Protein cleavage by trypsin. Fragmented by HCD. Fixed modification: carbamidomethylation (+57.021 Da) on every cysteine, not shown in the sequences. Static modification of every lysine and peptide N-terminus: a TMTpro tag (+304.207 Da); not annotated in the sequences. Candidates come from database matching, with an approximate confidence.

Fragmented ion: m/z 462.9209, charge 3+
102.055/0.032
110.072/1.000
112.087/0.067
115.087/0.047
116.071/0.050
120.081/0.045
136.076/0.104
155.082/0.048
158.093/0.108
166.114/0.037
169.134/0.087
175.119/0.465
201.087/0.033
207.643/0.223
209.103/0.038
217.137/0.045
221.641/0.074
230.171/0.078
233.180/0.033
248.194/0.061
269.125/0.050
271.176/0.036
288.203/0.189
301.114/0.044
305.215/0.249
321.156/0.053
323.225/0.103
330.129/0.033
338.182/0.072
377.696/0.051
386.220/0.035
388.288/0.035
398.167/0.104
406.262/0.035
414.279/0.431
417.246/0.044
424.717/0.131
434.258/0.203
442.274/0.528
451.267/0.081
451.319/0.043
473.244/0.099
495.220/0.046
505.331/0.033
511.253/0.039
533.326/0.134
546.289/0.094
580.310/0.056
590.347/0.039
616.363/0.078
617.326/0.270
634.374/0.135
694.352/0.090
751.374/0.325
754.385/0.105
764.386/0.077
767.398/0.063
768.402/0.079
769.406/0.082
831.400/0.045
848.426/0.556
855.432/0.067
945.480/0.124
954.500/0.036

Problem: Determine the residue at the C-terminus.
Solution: R = arginine.

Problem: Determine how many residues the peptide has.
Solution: The peptide is 9 residues long.

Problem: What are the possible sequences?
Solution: HPPGNEIYR
How sure: 99%

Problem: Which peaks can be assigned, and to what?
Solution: 102.055 -> imm. E, 110.072 -> imm. H, 112.087 -> imm. R-NH3, 136.076 -> imm. Y, 155.082 -> internal PG, 158.093 -> y1-NH3, 175.119 -> y1, 221.641 -> b1(2+), 269.125 -> internal PGN, 301.114 -> internal GNE, 305.215 -> cleaved tag, 321.156 -> y2-NH3, 338.182 -> y2, 398.167 -> internal PGNE, 414.279 -> a1, 424.717 -> y7(2+), 442.274 -> b1, 451.267 -> y3, 473.244 -> y8(2+), 495.220 -> internal PPGNE, 511.253 -> internal PGNEI, 580.310 -> y4, 694.352 -> y5, 751.374 -> y6, 831.400 -> y7-NH3, 848.426 -> y7, 945.480 -> y8

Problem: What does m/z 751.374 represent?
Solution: The ion at m/z 751.374 is y6, corresponding to the last 6 residues (GNEIYR), charge 1+.

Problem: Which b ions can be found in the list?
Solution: b1.